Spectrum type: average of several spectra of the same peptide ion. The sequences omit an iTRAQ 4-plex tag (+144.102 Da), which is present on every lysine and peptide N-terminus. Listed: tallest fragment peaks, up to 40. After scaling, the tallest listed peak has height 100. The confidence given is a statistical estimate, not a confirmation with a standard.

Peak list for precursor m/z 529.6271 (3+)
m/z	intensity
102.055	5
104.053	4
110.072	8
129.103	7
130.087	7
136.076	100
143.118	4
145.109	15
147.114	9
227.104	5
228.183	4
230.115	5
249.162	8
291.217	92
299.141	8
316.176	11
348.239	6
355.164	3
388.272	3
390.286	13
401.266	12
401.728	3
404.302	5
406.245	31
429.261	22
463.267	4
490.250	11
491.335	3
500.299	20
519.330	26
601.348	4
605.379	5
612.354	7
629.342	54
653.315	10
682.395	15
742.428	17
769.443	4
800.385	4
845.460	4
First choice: GNIAEIYYLDK [99%]
Formula: C68[13C]6H115N15[15N]2O21
Calculated mass: 1585.8595 Da
Explained intensity: 74%
Cleavages seen: 9 of 10
Residues whose order the peaks leave open: G1-N2
Annotated peaks:
imm. E	102.055
imm. Y	136.076
intact tag	145.109
y1	291.217
b2	316.176
a3	401.266
y2	406.245
b3	429.261
b4	500.299
y3	519.330
a5	601.348
b5	629.342
y4	682.395
b6	742.428
y5	845.460

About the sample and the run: Sample origin: Plasmodium falciparum. Peptides were fragmented with HCD.